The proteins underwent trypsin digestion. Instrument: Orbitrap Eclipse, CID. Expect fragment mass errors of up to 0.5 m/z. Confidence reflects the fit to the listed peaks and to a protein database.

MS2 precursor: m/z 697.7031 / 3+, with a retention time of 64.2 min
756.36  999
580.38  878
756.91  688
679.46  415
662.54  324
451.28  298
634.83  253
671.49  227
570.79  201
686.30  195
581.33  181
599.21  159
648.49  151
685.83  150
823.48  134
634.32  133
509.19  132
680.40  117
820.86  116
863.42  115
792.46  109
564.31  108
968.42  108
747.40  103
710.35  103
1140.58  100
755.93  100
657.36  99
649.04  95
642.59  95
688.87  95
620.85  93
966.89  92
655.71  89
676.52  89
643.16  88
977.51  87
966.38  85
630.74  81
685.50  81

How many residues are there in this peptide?
13 amino acid residues.

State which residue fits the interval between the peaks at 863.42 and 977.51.
Delta = 114.09; match: asparagine (N) (residue mass 114.04).

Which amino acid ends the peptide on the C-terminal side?
K = lysine.

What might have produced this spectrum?
(tmtpro)-ETWAANYGSQVEK(tmtpro)
Confidence in the match: secure

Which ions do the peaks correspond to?
756.36 -> b11++, 580.38 -> y2, 679.46 -> y3, 451.28 -> y1, 570.79 -> b7++, 581.33 -> y2 isotope, 685.83 -> y10++, 680.40 -> y3 isotope, 863.42 -> b5, 792.46 -> b4, 747.40 -> b11-H2O++, 1140.58 -> b7, 643.16 -> b9++, 977.51 -> b6